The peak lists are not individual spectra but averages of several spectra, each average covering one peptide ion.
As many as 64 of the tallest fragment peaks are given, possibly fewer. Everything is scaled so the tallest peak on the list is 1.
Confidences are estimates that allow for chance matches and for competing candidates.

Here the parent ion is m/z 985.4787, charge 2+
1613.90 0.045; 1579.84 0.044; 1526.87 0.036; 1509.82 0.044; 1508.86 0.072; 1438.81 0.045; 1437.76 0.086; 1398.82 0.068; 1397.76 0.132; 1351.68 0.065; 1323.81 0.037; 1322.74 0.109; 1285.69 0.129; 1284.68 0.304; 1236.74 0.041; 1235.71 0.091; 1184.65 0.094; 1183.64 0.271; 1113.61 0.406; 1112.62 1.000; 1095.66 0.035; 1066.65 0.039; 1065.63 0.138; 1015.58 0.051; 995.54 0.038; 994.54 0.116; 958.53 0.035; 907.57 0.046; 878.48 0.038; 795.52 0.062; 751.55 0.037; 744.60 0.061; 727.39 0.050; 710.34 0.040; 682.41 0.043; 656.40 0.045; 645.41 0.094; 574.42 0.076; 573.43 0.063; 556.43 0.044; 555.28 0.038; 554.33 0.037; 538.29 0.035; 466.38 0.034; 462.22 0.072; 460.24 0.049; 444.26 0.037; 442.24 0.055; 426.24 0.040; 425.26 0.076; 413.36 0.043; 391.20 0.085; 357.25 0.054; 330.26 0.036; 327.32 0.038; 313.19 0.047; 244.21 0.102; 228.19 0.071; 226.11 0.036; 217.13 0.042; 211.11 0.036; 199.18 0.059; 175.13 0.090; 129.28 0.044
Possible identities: {"INESELTAPGYLQEYSR": "confident, 99%"}
PTMs: none; Molecular formula: C86H132N22O31; Theoretical neutral mass: 1968.9429 Da; Intensity explained: 63%; Bonds covered: 14 of 16; Residues whose order the peaks leave open: I1-N2, Y15-S16
Assigned peaks: 175.13 [y1+ +R], 425.26 [y3+ +YS], 554.33 [y4+ +E], 682.41 [y5+ +Q], 795.52 [y6+ +L], 958.53 [y7+ +Y], 1015.58 [y8+ +G], 1112.62 [y9+ +P], 1183.64 [y10+ +A], 1284.68 [y11+ +T], 1397.76 [y12+ +L], 1526.87 [y13+ +E], 1613.90 [y14+ +S], 228.19 [b2+ +IN], 357.25 [b3+ +E], 444.26 [b4+ +S], 573.43 [b5+ +E], 244.21 [y2-H2O+], 1095.66 [y9-NH3+], 1508.86 [y13-H2O+], 211.11 [b2-NH3+], 555.28 [b5-H2O+], 556.43 [b5-NH3+], 994.54 [b10-H2O+], 1113.61 [y9+ 13C], 1184.65 [y10+ 13C], 1285.69 [y11+ 13C]

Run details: The sample was taken from Zea mays. The data were collected using HCD fragmentation. Fragment masses are of low resolution, good to about 0.5 m/z.